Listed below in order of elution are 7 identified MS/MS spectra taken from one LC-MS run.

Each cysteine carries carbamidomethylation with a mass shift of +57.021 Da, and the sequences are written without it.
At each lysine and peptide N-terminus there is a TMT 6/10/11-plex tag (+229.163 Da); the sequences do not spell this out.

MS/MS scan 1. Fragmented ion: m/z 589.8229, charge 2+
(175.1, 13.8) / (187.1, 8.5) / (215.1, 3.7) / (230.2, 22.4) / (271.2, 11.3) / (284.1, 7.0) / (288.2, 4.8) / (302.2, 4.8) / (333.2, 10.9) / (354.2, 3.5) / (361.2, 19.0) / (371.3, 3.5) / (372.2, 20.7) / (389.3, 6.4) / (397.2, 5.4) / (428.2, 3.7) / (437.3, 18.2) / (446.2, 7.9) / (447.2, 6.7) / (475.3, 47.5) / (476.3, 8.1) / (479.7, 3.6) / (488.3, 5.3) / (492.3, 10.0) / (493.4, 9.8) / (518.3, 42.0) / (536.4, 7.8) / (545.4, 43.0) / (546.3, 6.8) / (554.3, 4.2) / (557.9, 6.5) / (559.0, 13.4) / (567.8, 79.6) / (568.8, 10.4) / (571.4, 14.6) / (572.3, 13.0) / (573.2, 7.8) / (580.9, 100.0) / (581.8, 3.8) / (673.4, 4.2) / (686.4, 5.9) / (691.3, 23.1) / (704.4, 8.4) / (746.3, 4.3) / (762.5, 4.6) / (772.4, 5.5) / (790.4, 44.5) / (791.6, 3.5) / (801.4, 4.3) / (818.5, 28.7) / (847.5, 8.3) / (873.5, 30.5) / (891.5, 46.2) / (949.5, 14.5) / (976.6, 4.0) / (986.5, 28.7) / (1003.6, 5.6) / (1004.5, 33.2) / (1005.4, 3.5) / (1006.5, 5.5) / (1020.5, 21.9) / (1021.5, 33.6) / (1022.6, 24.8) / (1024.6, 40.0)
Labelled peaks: 175.1 y1; 288.2 y2; 389.3 y3; 488.3 y4; 704.4 y6; 818.5 y7; 361.2 b1; 475.3 b2; 691.3 b4; 790.4 b5; 891.5 b6; 1004.5 b7; 271.2 y2-NH3; 371.3 y3-H2O; 372.2 y3-NH3; 571.4 y5-H2O; 686.4 y6-H2O; 801.4 y7-NH3; 673.4 b4-H2O; 772.4 b5-H2O; 873.5 b6-H2O; 986.5 b7-H2O; 333.2 a1; 762.5 a5; 976.6 a7; 580.9 precursor-H2O^2+; 476.3 b2 isotope; 791.6 b5 isotope; 1005.4 b7 isotope
Possible peptides:
* MNDTVTIR (99%)
Modifications: only the fixed ones | Formula: C46[13C]4H88N13[15N]O16S | Bonds covered: 6 of 7

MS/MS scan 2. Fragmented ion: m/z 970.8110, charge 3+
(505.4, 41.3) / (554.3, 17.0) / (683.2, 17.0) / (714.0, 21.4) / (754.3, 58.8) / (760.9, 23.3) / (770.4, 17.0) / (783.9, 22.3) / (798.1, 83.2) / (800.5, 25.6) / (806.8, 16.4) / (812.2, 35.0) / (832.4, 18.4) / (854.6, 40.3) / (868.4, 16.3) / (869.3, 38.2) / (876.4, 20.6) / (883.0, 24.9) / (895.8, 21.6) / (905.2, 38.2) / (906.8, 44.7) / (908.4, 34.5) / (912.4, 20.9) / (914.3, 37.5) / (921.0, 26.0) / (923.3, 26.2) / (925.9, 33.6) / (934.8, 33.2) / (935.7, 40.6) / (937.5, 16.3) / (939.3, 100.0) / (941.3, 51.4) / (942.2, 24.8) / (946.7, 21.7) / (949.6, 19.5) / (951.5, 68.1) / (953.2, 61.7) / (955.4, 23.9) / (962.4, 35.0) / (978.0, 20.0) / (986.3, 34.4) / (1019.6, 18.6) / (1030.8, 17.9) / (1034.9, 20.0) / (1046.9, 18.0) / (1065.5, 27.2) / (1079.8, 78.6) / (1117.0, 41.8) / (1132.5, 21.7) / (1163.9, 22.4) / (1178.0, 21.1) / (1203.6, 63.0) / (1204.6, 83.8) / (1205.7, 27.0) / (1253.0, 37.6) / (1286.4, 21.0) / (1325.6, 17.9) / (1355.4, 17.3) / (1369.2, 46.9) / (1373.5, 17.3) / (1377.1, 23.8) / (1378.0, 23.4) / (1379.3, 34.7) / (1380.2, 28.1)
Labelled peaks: 754.3 y6; 868.4 y7; 939.3 y8; 1373.5 y12; 505.4 b2; 798.1 b10^2+; 854.6 b11^2+; 905.2 b12^2+; 1369.2 b20^2+; 1203.6 y10 or y19^2+
Possible peptides:
* CDLCKPGFTGLTYANPQGCHR (90%)
Modifications: only the fixed ones | Formula: C119[13C]8H198N34[15N]2O36S3 | Bonds covered: 9 of 20

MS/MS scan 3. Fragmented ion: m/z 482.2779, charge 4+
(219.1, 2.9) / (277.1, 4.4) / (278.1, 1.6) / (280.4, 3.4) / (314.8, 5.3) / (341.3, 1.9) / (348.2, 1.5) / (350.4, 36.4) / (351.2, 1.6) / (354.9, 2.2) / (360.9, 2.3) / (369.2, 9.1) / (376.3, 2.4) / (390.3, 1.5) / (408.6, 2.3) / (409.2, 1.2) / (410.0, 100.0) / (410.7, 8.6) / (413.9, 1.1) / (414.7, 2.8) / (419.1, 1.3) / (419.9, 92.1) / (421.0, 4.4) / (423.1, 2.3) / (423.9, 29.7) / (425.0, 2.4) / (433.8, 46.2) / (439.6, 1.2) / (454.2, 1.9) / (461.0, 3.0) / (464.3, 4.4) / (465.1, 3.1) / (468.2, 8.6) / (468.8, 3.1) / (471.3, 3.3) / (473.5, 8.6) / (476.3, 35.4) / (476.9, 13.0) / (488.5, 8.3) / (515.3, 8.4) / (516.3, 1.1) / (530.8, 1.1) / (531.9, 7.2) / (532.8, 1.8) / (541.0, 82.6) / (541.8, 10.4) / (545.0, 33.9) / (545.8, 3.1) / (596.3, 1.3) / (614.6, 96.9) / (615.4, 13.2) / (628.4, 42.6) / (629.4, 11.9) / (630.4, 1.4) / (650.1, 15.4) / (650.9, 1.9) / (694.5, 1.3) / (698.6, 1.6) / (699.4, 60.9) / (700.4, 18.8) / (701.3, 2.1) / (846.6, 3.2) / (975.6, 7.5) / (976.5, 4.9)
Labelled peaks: 376.3 y1; 419.9 y5^2+; 476.3 y6^2+; 541.0 y7^2+; 614.6 y8^2+; 410.0 y8^3+; 650.1 y9^2+; 433.8 y9^3+; 515.3 b3; 628.4 b4; 699.4 b5; 350.4 b5^2+; 846.6 b6; 423.9 b6^2+; 975.6 b7; 488.5 b7^2+; 545.0 b8^2+; 531.9 y7-H2O^2+; 414.7 b6-H2O^2+; 516.3 b3 isotope; 629.4 b4 isotope; 700.4 b5 isotope; 976.5 b7 isotope
Possible peptides:
* DLGLAFEIPPHMK (99%)
Modifications: only the fixed ones | Formula: C84[13C]8H146N18[15N]2O22S | Bonds covered: 7 of 12

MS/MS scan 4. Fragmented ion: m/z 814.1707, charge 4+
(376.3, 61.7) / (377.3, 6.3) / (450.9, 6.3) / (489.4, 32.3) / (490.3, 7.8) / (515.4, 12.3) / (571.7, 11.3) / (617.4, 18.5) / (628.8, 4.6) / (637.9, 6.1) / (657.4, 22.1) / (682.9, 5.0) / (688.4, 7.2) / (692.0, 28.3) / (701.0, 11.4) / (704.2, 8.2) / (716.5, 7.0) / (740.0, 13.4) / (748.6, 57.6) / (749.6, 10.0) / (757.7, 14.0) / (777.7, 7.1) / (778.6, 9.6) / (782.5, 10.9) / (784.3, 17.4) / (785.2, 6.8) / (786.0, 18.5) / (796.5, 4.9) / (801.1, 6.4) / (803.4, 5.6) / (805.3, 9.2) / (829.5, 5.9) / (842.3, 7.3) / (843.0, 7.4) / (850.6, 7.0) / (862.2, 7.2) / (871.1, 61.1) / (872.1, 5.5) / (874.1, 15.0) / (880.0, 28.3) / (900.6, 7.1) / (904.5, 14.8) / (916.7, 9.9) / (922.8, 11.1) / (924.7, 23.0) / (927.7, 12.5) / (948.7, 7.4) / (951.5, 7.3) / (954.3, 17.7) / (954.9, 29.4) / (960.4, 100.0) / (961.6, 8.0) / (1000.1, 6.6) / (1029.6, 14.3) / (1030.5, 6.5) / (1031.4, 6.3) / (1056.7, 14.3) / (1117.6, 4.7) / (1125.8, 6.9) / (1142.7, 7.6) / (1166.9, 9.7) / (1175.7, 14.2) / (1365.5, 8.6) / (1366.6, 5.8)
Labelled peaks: 376.3 y1; 489.4 y2; 617.4 y3; 688.4 y4; 803.4 y5; 904.5 y6; 871.1 y13^2+; 927.7 y14^2+; 1056.7 y17^2+; 716.5 b4; 829.5 b5; 900.6 b6; 1029.6 b7; 515.4 b7^2+; 1142.7 b8; 657.4 b10^2+; 701.0 b11^2+; 757.7 b12^2+; 786.0 b13^2+; 924.7 b15^2+; 1175.7 b19^2+; 748.6 b12-H2O^2+; 377.3 y1 isotope; 490.3 y2 isotope; 1030.5 b7 isotope
Possible peptides:
* LMNQLAELNGSIGNYCQDVTDAQIK (99%)
Modifications: only the fixed ones | Formula: C133[13C]8H231N35[15N]2O46S2 | Bonds covered: 16 of 24

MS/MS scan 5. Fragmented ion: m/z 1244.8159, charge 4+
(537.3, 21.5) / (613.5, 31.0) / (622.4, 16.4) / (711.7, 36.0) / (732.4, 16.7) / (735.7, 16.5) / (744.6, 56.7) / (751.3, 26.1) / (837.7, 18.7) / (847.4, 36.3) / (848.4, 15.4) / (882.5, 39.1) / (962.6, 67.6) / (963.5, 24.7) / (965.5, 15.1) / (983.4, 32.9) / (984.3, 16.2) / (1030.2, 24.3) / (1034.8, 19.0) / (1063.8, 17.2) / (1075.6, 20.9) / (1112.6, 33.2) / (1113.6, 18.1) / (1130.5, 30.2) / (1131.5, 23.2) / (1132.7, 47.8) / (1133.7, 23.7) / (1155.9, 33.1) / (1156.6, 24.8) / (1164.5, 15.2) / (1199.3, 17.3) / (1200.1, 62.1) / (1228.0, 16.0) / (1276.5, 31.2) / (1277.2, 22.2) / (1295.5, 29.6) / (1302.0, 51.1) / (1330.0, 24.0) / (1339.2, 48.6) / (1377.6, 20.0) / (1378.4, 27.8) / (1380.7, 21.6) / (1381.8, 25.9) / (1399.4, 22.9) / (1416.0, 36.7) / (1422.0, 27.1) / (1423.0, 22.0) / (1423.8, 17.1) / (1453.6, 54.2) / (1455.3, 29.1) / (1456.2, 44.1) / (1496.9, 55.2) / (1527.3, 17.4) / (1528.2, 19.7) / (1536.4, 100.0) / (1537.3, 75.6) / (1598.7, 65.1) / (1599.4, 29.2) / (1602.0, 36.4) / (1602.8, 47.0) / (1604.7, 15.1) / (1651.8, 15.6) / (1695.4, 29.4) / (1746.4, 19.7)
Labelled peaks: 732.4 y4; 847.4 y5; 962.6 y6; 1075.6 y7; 1132.7 y8; 1380.7 y10; 1034.8 y16^2+; 1228.0 y19^2+; 1536.4 y24^2+; 1602.0 y25^2+; 622.4 b3; 751.3 b4; 882.5 b5; 983.4 b6; 1130.5 b7; 1330.0 b20^2+; 1455.3 b22^2+; 1339.2 b32^3+; 1377.6 b33^3+; 1416.0 b34^3+; 1453.6 b35^3+; 1527.3 y24-H2O^2+; 965.5 b6-H2O; 1112.6 b7-H2O or b26^3+; 848.4 y5 isotope; 963.5 y6 isotope; 984.3 b6 isotope; 1131.5 b7 isotope; 1133.7 y8 isotope
Possible peptides:
* NDYEMTFNNETSVMPCEDDHHLPTVQFDFTGIDDLENK (90%)
Modifications: only the fixed ones | Formula: C209[13C]8H321N51[15N]2O75S3 | Bonds covered: 17 of 37

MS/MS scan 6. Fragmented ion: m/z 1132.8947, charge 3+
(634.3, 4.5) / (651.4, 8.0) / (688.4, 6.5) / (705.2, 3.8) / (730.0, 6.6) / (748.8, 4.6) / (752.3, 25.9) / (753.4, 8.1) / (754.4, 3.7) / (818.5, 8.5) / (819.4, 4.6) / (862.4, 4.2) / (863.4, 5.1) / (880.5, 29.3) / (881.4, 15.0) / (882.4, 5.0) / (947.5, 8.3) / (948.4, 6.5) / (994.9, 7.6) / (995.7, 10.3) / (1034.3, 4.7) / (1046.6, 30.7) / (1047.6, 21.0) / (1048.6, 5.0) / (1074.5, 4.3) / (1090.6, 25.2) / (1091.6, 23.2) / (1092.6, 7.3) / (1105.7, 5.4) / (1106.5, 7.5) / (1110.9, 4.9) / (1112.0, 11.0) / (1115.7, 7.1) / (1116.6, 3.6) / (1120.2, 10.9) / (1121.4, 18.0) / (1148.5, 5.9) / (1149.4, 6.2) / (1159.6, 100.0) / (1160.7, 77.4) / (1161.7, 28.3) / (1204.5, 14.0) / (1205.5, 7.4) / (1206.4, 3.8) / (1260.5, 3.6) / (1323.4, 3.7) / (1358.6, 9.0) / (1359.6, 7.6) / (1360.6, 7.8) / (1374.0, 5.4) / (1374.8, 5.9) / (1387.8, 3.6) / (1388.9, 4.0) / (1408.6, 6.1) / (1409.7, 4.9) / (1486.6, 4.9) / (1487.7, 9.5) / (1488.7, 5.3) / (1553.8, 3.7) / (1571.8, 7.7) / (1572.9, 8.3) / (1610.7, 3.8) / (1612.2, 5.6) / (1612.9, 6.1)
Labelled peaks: 651.4 y5; 752.3 y6; 880.5 y7; 1090.6 y9; 1204.5 y10; 1408.6 y12; 634.3 b4; 818.5 b6; 947.5 b7; 1046.6 b8; 1159.6 b9; 1387.8 b11; 1571.8 b13; 862.4 y7-H2O; 863.4 y7-NH3; 753.4 y6 isotope; 819.4 b6 isotope; 881.4 y7 isotope; 1047.6 b8 isotope; 1160.7 b9 isotope; 1205.5 y10 isotope; 1409.7 y12 isotope; 1572.9 b13 isotope
Possible peptides:
* AFADALEVIPMALSENSGM(ox)NPIQTM(ox)TEVR (98%)
Modifications: oxidation on M19 and oxidation on M25 | Formula: C142[13C]4H239N36[15N]O49S3 | Bonds covered: 13 of 28

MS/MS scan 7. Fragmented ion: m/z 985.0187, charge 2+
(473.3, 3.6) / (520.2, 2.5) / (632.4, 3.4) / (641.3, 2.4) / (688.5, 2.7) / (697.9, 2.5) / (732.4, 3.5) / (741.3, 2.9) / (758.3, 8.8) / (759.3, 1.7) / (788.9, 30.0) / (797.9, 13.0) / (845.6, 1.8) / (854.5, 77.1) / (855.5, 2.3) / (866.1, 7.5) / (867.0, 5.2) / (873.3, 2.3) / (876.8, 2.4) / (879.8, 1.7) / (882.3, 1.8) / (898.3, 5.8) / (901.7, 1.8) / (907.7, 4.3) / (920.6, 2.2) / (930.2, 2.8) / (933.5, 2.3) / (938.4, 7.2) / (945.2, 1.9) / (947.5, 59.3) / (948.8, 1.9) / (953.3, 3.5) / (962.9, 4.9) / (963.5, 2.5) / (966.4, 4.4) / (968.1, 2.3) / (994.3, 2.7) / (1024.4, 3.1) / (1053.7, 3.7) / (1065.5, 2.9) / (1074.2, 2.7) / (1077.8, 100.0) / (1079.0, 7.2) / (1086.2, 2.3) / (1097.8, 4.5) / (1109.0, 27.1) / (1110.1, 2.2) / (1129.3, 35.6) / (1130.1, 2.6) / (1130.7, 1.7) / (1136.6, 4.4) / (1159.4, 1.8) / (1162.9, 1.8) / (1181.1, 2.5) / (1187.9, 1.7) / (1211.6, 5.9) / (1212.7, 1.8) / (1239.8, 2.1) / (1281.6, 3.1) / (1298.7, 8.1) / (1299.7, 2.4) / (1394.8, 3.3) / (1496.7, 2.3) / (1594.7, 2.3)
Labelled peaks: 688.5 y6; 1211.6 y11; 1496.7 y14; 473.3 b3; 758.3 b6; 1281.6 b11; 1394.8 b12; 1594.7 b14; 966.4 b8-H2O; 759.3 b6 isotope; 1212.7 y11 isotope
Possible peptides:
* GADPGMPEPTVLSLLWG (90%)
Modifications: only the fixed ones | Formula: C87[13C]4H142N19[15N]O26S | Bonds covered: 5 of 16

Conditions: The sample is from Homo sapiens. Recorded for this sample: fraction: 17. The proteins were cleaved with trypsin. Data were collected with CID fragmentation on Orbitrap Fusion Lumos. Fragment m/z values are accurate only to about 0.5.